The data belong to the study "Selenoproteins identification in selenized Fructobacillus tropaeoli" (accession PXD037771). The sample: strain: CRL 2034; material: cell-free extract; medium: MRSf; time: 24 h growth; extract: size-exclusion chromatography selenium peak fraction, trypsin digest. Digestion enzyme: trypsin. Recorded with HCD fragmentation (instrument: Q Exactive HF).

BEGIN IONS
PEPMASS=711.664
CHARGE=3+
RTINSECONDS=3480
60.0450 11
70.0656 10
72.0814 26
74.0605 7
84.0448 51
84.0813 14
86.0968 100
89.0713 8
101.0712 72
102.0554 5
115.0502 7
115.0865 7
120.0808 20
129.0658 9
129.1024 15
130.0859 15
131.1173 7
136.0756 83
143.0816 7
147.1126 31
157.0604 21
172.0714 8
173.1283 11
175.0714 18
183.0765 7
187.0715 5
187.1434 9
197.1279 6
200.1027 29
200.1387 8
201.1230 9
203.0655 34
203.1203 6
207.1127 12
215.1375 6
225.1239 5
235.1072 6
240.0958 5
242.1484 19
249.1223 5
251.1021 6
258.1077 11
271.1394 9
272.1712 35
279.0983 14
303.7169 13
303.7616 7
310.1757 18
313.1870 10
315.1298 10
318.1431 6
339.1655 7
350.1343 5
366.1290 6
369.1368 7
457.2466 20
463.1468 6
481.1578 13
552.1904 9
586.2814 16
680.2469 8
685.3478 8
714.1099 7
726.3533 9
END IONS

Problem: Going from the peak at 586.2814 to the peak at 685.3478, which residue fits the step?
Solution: The gap amounts to 99.0664; the matching residue is valine (V) at residue mass 99.0684.

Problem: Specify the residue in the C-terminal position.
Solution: Residue: lysine (K).

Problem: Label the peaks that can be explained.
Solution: 147.1126 [y1] | 74.0605 [y1^2] | 310.1757 [y2] | 457.2466 [y3] | 586.2814 [y4] | 685.3478 [y5] | 203.0655 [b2] | 366.1290 [b3] | 481.1578 [b4] | 552.1904 [b5] | 680.2469 [b6] | 129.1024 [y1-H2O] | 130.0859 [y1-NH3] | 463.1468 [b4-H2O] | 60.0450 [a1] | 175.0714 [a2] | 115.0865 [AA-CO internal] | 143.0816 [AA internal] | 187.0715 [DA internal] | 200.1027 [AQ internal] | 240.0958 [QE-H2O internal] | 242.1484 [QL internal] | 251.1021 [DY-CO internal] | 258.1077 [QE internal] | 271.1394 [QAA internal] | 279.0983 [DY internal] | 313.1870 [AQL internal] | 315.1298 [DAQ internal] | 350.1343 [YDA internal] | 72.0814 [imm. V] | 84.0448 [imm. E-H2O] | 84.0813 [imm. K-NH3] | 86.0968 [imm. L/I] | 101.0712 [imm. Q] | 102.0554 [imm. E] | 120.0808 [imm. F] | 136.0756 [imm. Y]

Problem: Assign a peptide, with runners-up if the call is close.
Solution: SDYDAQLQAAQEQVEFYK - 99%

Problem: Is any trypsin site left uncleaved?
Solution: No missed cleavages.

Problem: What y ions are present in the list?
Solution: y1, y2, y3, y4 and y5.

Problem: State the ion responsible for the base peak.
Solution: The peak at m/z 86.0968 is assigned to imm. L/I, which represents the immonium ion of leucine or isoleucine.